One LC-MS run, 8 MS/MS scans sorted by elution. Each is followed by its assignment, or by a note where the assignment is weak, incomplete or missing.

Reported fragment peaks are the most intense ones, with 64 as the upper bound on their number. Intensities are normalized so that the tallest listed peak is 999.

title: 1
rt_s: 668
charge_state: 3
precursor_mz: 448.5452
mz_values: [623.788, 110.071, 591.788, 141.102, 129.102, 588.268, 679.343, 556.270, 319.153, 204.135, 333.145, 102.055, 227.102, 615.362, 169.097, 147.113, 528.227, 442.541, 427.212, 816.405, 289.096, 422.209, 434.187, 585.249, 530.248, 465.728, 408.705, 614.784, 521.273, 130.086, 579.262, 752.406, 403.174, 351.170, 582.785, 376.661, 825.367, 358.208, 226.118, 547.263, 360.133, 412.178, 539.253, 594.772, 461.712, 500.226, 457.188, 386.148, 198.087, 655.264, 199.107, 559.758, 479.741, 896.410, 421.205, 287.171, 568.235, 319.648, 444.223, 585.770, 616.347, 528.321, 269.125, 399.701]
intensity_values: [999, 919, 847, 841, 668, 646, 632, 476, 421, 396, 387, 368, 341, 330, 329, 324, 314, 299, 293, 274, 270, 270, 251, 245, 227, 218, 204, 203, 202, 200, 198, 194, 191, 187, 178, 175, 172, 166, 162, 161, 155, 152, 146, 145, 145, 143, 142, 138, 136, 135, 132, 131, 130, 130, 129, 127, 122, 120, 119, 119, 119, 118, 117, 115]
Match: PAGC[Carbamidomethyl]AAHSAVAM[Oxidation]GK
Assignment confidence: almost certain
Not ruled out: none
Share of listed intensity explained: 74%
Fragment matches: 110.071 -> imm(H), 129.102 -> y1-H2O+, 130.086 -> y1-NH3+, 141.102 -> a2+, 147.113 -> y1+, 169.097 -> b2+, 204.135 -> y2+, 226.118 -> b3+, 287.171 -> y3-CH4SO+, 289.096 -> internal-AGC[Carbamidomethyl], 333.145 -> b7++, 351.170 -> y3+, 358.208 -> y4-CH4SO+, 360.133 -> internal-AGC[Carbamidomethyl]A, 376.661 -> b8++, 386.148 -> b4+, 399.701 -> y8-H2O++, 403.174 -> b9-H2O++, 408.705 -> y8++, 412.178 -> b9++, 422.209 -> y4+, 427.212 -> precursor-CH4SO+++, 442.541 -> precursor-H2O+++, 444.223 -> y9++, 457.188 -> b5+, 461.712 -> b10++, 479.741 -> y10++, 500.226 -> a6+, 521.273 -> y5+, 528.227 -> b6+, 528.321 -> y6-CH4SO+, 556.270 -> y12-CH4SO++, 559.758 -> y11++, 579.262 -> y12-H2O++, 588.268 -> y12++, 591.788 -> y13-CH4SO++, 614.784 -> y13-H2O++, 623.788 -> y13++, 679.343 -> y7+, 752.406 -> y8-CH4SO+, 816.405 -> y8+

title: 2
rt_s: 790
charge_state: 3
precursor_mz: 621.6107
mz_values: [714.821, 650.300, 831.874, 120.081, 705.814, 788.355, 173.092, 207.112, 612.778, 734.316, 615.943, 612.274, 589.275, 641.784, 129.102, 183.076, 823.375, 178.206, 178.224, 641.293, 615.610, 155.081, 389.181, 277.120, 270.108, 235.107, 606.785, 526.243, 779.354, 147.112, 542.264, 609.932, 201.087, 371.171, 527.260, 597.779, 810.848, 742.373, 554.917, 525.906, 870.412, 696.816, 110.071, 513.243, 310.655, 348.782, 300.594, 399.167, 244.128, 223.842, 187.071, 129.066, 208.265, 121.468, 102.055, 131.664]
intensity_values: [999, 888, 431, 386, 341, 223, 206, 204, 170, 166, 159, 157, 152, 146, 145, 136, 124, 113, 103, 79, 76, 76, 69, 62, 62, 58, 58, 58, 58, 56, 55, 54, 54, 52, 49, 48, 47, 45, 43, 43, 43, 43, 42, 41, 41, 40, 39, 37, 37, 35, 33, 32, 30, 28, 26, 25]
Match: EASFESEQANKDHNEK
Assignment confidence: almost certain
Not ruled out: none
Share of listed intensity explained: 74%
Fragment matches: 102.055 -> a1+, 110.071 -> imm(H), 120.081 -> imm(F), 129.102 -> y1-H2O+, 147.112 -> y1+, 173.092 -> a2+, 183.076 -> b2-H2O+, 201.087 -> b2+, 207.112 -> internal-SF-CO, 235.107 -> internal-SF, 244.128 -> internal-KD, 270.108 -> b3-H2O+, 277.120 -> internal-FE, 525.906 -> y13+++, 526.243 -> y13+++ M+1, 527.260 -> y4+, 542.264 -> y9++, 554.917 -> y14+++, 597.779 -> y10-H2O++, 606.785 -> y10++, 615.610 -> precursor-H2O+++, 615.943 -> precursor-H2O+++ M+1, 641.293 -> y11-H2O++, 641.784 -> y11-NH3++, 650.300 -> y11++, 705.814 -> y12-H2O++, 714.821 -> y12++, 779.354 -> y13-H2O++, 788.355 -> y13++, 831.874 -> y14++

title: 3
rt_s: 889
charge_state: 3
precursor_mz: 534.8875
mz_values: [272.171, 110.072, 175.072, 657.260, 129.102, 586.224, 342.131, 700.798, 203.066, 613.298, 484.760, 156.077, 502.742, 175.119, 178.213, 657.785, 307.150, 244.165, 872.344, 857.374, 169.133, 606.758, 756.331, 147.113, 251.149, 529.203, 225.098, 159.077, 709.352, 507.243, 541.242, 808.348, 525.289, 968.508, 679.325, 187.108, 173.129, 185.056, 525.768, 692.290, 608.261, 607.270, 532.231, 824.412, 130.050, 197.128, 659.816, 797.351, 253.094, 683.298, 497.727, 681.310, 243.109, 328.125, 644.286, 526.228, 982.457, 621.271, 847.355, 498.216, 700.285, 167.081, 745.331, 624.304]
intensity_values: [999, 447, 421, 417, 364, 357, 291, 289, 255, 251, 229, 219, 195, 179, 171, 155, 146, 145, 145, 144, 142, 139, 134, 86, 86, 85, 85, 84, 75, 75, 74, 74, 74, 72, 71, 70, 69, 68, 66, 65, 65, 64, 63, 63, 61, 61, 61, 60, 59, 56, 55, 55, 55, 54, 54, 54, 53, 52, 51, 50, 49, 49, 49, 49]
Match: DSSTMSHTVAGGGSGDH
Assignment confidence: almost certain
Not ruled out: none
Share of listed intensity explained: 40%
Fragment matches: 110.072 -> imm(H), 156.077 -> y1+, 175.072 -> a2+, 185.056 -> b2-H2O+, 203.066 -> b2+, 243.109 -> internal-AGGG, 253.094 -> y2-H2O+, 328.125 -> y3+, 497.727 -> y11++, 529.203 -> y6+, 532.231 -> y12-H2O++, 541.242 -> y12++, 586.224 -> y7+, 606.758 -> y13++, 607.270 -> y13++ M+1, 657.260 -> y8+, 657.785 -> b15-H2O++, 700.798 -> y15++, 756.331 -> y9+, 857.374 -> y10+

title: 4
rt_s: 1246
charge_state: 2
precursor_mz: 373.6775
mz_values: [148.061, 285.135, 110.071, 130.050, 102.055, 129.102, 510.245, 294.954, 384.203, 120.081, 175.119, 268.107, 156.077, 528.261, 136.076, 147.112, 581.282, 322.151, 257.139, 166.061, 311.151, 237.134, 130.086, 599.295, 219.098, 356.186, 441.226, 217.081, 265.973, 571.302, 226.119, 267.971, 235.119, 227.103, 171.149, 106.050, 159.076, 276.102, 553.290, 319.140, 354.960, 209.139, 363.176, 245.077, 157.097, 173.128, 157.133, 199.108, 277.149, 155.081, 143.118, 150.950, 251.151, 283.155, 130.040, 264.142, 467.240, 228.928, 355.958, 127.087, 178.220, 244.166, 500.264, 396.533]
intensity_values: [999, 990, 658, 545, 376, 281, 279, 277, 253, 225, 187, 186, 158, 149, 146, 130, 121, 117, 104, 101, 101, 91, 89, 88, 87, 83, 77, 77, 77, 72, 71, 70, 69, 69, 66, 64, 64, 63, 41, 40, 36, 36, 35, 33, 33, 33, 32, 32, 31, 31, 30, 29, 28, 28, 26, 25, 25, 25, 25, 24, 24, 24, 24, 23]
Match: FHVGSAE
Assignment confidence: almost certain
Not ruled out: none
Share of listed intensity explained: 66%
Fragment matches: 102.055 -> imm(E), 110.071 -> imm(H), 120.081 -> imm(F), 129.102 -> internal-VG-CO, 130.050 -> y1-H2O+, 148.061 -> y1+, 157.097 -> internal-VG, 159.076 -> internal-SA, 209.139 -> internal-HV-CO, 219.098 -> y2+, 237.134 -> internal-HV, 257.139 -> a2+, 285.135 -> b2+, 384.203 -> b3+, 441.226 -> b4+, 500.264 -> a5+, 510.245 -> b5-H2O+, 528.261 -> b5+, 571.302 -> a6+, 581.282 -> b6-H2O+, 599.295 -> b6+

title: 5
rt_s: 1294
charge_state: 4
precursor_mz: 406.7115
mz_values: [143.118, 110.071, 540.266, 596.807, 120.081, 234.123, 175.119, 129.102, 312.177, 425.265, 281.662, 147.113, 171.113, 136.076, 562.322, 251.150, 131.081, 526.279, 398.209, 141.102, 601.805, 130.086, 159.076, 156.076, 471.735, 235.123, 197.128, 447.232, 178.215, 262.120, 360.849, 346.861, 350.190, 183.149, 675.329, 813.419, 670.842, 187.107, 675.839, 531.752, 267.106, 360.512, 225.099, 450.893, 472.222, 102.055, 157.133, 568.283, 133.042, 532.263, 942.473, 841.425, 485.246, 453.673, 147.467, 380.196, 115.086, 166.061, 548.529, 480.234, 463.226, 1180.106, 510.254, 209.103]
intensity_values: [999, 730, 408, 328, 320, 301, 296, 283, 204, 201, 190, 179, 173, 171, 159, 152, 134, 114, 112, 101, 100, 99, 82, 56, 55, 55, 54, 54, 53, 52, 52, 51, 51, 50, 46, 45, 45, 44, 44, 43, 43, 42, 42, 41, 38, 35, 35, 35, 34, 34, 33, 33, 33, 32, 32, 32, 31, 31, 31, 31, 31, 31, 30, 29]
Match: GINFLHENHHIHR
Assignment confidence: almost certain
Not ruled out: none
Share of listed intensity explained: 70%
Fragment matches: 102.055 -> imm(E), 110.071 -> imm(H), 120.081 -> imm(F), 143.118 -> a2+, 171.113 -> b2+, 175.119 -> y1+, 234.123 -> internal-NF-CO, 235.123 -> internal-NF-CO M+1, 251.150 -> internal-LH, 262.120 -> internal-NF, 267.106 -> internal-HE, 281.662 -> y4++, 312.177 -> y2+, 350.190 -> y5++, 360.512 -> y8+++, 360.849 -> y8+++ M+1, 380.196 -> internal-LHE, 398.209 -> y9+++, 425.265 -> y3+, 447.232 -> y10+++, 463.226 -> b8++, 471.735 -> y7++, 485.246 -> y11+++, 531.752 -> b9++, 532.263 -> b9++ M+1, 540.266 -> y8++, 562.322 -> y4+, 596.807 -> y9++, 813.419 -> y6+, 942.473 -> y7+

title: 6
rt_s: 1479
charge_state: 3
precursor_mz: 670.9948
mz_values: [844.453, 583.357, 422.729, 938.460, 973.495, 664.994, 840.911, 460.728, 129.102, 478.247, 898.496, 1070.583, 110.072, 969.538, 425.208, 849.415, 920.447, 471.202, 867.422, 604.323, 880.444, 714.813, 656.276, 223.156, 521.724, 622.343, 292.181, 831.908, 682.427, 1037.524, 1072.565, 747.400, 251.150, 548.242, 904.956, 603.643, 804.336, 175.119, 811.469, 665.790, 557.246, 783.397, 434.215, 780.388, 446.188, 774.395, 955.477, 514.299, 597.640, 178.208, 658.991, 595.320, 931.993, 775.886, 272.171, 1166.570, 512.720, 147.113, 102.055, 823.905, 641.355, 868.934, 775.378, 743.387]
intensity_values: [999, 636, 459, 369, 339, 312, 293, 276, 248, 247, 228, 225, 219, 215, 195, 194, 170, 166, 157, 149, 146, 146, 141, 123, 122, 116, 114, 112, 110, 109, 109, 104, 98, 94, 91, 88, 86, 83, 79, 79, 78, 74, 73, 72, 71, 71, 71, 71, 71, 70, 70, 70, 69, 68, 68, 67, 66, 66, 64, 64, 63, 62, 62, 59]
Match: SDKDGDSVHTASEVPLTPR
Assignment confidence: almost certain
Not ruled out: none
Share of listed intensity explained: 45%
Fragment matches: 102.055 -> imm(E), 110.072 -> imm(H), 175.119 -> y1+, 272.171 -> y2+, 292.181 -> y5++, 425.208 -> internal-SVHT, 446.188 -> b4+, 471.202 -> b9++, 512.720 -> b10-H2O++, 521.724 -> b10++, 548.242 -> b11-H2O++, 557.246 -> b11++, 583.357 -> y5+, 595.320 -> y11-H2O++, 603.643 -> y17+++, 604.323 -> y11++, 656.276 -> b13-H2O++, 664.994 -> precursor-H2O+++, 682.427 -> y6+, 714.813 -> b14++, 774.395 -> y15-H2O++, 783.397 -> y15++, 804.336 -> b8+, 811.469 -> y7+, 831.908 -> y16-H2O++, 840.911 -> y16++, 898.496 -> y8+, 904.956 -> y17++, 969.538 -> y9+, 1070.583 -> y10+

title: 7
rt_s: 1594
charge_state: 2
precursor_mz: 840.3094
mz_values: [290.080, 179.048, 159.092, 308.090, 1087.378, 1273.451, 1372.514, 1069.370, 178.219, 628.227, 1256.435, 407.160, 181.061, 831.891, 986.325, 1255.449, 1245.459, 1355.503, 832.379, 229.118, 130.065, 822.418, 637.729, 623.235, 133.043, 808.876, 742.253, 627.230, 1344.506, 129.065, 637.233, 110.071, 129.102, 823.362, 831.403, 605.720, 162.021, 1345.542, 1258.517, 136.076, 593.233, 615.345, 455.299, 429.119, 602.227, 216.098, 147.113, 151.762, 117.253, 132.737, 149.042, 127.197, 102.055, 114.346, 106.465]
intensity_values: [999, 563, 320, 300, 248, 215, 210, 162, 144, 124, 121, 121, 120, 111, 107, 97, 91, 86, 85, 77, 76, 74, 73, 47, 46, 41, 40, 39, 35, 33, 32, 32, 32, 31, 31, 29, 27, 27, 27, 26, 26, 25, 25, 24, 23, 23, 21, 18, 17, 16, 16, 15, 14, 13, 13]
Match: NTC[Carbamidomethyl]NHDEDTWVEC[Carbamidomethyl]
Assignment confidence: almost certain
Not ruled out: none
Share of listed intensity explained: 76%
Fragment matches: 102.055 -> imm(E), 110.071 -> imm(H), 133.043 -> imm(C(cam)), 159.092 -> imm(W), 179.048 -> y1+, 216.098 -> b2+, 229.118 -> internal-VE, 290.080 -> y2-H2O+, 308.090 -> y2+, 407.160 -> y3+, 593.233 -> y4+, 627.230 -> b5+, 628.227 -> b10-H2O++, 637.233 -> b10++, 742.253 -> b6+, 986.325 -> b8+, 1069.370 -> b9-H2O+, 1087.378 -> b9+, 1245.459 -> a10+, 1255.449 -> b10-H2O+, 1256.435 -> b10-NH3+, 1273.451 -> b10+, 1355.503 -> b11-NH3+, 1372.514 -> b11+

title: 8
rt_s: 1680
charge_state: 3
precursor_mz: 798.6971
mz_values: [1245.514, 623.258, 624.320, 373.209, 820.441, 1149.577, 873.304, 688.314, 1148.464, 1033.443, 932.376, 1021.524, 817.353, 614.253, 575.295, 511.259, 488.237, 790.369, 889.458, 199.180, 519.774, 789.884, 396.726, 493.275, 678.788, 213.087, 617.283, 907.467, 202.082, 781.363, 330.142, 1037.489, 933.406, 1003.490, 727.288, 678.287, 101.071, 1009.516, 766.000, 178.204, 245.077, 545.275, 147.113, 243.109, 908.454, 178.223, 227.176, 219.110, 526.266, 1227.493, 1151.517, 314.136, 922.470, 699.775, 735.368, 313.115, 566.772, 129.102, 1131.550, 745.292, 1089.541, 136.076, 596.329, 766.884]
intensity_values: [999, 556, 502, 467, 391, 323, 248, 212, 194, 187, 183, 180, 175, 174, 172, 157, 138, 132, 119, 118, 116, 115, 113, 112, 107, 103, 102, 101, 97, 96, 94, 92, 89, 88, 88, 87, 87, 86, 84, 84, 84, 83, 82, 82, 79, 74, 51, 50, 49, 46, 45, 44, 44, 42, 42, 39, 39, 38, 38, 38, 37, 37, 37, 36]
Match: ILEHMPVSNQPKDTDEAEDPE
Assignment confidence: about even
Not ruled out: ILEHMPVSNQKPDTDEAEDPE (less likely)
The peaks leave doubt about the order of one residue pair.
Fragment matches under the best match: 101.071 -> imm(Q), 199.180 -> a2+, 202.082 -> internal-SN, 213.087 -> internal-DP, 227.176 -> b2+, 243.109 -> internal-NQ, 245.077 -> internal-DE, 330.142 -> internal-SNQ, 493.275 -> b4+, 511.259 -> b9++, 526.266 -> internal-PVSNQ, 566.772 -> b10-NH3++, 575.295 -> b10++, 596.329 -> a5+, 614.253 -> y11-H2O++, 623.258 -> y11++, 624.320 -> b5+, 678.287 -> y12-H2O++, 678.788 -> y12-NH3++, 820.441 -> b7+, 889.458 -> b8-H2O+, 907.467 -> b8+, 1003.490 -> b9-H2O+, 1021.524 -> b9+, 1131.550 -> b10-H2O+, 1148.464 -> y10+, 1149.577 -> b10+, 1227.493 -> y11-H2O+, 1245.514 -> y11+

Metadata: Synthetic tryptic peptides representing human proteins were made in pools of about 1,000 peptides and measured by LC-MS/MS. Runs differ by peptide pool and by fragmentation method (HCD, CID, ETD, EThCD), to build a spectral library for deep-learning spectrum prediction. Sample details: run type: standard; material: synthetic tryptic peptide pool. Setup: Orbitrap Fusion ETD, HCD. Source: synthetic peptides.